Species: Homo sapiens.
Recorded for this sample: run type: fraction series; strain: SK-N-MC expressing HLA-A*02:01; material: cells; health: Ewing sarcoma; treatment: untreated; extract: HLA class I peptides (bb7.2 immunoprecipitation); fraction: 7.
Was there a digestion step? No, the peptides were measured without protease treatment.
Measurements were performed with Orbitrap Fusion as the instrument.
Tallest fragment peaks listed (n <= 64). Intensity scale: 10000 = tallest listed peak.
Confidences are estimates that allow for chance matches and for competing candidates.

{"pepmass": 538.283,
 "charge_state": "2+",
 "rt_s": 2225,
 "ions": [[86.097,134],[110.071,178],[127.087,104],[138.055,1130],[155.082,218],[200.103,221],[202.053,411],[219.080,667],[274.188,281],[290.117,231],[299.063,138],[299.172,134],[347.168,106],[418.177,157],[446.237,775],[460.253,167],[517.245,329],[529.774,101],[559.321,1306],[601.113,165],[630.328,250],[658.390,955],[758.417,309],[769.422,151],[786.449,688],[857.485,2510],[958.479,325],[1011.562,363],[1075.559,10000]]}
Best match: AM(+15.99)AQVIGDRV, 99%
Modified residues: oxidation on M2
Source protein: N-acylethanolamine-hydrolyzing acid amidase (NAAA, Q02083)
Location: 63-72
Measured neutral mass: 1074.551 Da
Residues whose order the peaks leave open: A1-M2, G7-D8
Annotation:
m/z 86.097: imm. L/I
m/z 155.082: b2-CH4SO
m/z 219.080: b2
m/z 274.188: y2
m/z 290.117: b3
m/z 299.172: AQV internal
m/z 418.177: b4
m/z 446.237: y4
m/z 517.245: b5
m/z 529.774: p-NH3^2+
m/z 559.321: y5
m/z 630.328: b6
m/z 658.390: y6
m/z 769.422: y7-NH3
m/z 786.449: y7
m/z 857.485: y8
m/z 958.479: b9
m/z 1075.559: p